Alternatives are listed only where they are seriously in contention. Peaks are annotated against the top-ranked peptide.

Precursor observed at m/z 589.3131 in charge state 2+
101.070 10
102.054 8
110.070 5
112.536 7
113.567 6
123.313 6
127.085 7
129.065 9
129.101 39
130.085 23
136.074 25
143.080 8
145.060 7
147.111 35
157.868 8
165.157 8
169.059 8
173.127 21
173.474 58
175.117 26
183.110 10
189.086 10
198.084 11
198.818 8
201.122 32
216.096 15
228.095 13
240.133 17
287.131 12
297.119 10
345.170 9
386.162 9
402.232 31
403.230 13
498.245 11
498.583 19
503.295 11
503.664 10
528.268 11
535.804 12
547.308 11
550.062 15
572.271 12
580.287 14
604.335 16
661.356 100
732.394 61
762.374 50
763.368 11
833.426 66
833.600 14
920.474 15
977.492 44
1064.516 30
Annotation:
173.127: a2
175.117: y1
183.110: b2-H2O
198.084: internal-GTG-H2O
201.122: b2
216.096: internal-GTG
240.133: b3-H2O
287.131: internal-AGTG
345.170: b4
604.335: y6
661.356: y7
732.394: y8
920.474: y10
977.492: y11
1064.516: y12
Proposed peptides:
1) LSGSTAGTGATVR [almost certain, 99%]
Modifications: none
Chemical formula: C47H84N16O19
Precursor mass error: +1.5 ppm
Explained intensity: 40%
Backbone bonds with an ion: 8 of 12
Residues the ladder does not order: T8-V12

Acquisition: Sample: Labeo rohita. Conditions of this sample: material: intestine tissue; treatment: vehicle (PBS injection); time: 48 hours post infection. The peptides come from proteins digested with trypsin. Measured on Orbitrap Fusion (HCD).